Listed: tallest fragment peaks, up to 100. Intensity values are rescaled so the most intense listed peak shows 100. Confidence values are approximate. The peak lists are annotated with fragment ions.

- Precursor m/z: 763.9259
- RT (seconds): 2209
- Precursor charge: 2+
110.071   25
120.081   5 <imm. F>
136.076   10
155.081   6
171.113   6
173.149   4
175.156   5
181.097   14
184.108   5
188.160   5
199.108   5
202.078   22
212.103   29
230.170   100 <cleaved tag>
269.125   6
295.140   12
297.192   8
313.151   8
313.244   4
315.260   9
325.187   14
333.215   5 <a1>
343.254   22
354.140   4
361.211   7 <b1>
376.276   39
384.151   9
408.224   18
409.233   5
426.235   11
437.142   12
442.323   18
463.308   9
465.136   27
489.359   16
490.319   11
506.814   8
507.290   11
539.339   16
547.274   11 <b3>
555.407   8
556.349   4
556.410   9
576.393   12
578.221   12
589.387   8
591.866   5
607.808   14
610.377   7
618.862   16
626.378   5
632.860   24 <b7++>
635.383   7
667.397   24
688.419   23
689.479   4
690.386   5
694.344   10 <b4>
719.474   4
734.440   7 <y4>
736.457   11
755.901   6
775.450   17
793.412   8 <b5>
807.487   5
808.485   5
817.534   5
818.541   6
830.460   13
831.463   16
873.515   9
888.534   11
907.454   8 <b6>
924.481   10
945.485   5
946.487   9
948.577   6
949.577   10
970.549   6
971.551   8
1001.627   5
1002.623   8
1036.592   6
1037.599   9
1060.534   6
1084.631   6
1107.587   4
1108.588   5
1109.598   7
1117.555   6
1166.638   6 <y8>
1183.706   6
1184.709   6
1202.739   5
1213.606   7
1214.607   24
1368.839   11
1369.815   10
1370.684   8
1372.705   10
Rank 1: [TMT6plex]-MGEFVNK[TMT6plex]PF
Chance of being right: 85%
Chemical formula: C66[13C]8H113N13[15N]2O17S
Calculated mass: 1525.8369 Da
Precursor mass error: +0.2 ppm
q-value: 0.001
Measured neutral mass: 1525.837 Da
Peptide ends: one end was not made by the enzyme

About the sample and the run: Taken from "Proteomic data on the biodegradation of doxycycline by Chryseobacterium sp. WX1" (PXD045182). This sample is of Chryseobacterium sp. P567 origin. Sample conditions: strain: WX1; material: cells; time: 24 h; medium: doxycycline degradation medium. The digesting enzyme was trypsin. Recorded with HCD fragmentation (instrument: Orbitrap Exploris 480).